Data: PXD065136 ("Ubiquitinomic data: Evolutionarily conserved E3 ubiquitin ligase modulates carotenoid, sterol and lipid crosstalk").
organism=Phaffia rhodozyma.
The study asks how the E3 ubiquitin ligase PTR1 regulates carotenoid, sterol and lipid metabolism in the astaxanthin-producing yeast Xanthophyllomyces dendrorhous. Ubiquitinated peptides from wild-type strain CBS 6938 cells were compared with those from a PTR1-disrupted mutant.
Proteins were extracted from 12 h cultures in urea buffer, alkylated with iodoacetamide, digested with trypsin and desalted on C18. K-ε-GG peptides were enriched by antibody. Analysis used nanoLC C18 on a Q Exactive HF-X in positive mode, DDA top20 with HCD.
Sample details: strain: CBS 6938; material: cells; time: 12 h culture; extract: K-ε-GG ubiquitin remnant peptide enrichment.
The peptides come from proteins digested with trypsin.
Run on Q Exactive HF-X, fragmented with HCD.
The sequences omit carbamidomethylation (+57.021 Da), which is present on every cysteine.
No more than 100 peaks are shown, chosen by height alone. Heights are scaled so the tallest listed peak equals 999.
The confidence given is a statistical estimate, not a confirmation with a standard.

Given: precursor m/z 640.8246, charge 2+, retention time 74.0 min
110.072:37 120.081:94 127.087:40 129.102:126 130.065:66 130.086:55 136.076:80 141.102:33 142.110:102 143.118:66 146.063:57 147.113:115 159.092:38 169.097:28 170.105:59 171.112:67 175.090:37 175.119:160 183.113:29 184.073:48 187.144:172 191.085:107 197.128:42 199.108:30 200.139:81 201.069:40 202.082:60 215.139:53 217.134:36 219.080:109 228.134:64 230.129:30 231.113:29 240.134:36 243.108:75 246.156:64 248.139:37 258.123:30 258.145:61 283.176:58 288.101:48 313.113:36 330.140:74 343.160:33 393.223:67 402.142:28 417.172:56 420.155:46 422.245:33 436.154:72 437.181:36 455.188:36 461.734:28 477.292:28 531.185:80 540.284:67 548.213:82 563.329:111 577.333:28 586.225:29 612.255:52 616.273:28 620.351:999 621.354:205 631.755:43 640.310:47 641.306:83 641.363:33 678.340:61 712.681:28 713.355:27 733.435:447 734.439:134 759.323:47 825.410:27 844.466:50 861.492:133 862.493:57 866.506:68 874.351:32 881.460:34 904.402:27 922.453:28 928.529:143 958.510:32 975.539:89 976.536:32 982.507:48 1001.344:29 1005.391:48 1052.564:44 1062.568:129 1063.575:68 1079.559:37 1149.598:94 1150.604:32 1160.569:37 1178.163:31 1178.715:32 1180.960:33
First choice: MSSNQIGGLFAR, 99%
Precursor mass error: +0.3 ppm
Explained intensity: 56%
Backbone bonds with an ion: 10 of 11
Source protein: Translation elongation factor EF-1 gamma (A0A0F7SRQ0)
Protein positions: 319-330
Residues whose order the peaks leave open: G8-L9
Marked peaks:
mz,ion
120.081,imm. F
143.118,IG-CO internal
171.112,IG internal
175.119,y1
184.073,SN-H2O internal
191.085,a2
201.069,b2-H2O
202.082,SN internal
219.080,b2
228.134,IGG internal
243.108,NQ internal
246.156,y2
288.101,b3-H2O
330.140,SNQ internal
393.223,y3
402.142,b4-H2O
417.172,SSNQ internal
420.155,b4
531.185,b5-NH3
548.213,b5
563.329,y5
620.351,y6
621.354,y6 13C
733.435,y7
734.439,y7 13C
844.466,y8-NH3
861.492,y8
862.493,y8 13C
958.510,y9-NH3
975.539,y9
976.536,y9 13C
1062.568,y10
1063.575,y10 13C
1149.598,y11
1150.604,y11 13C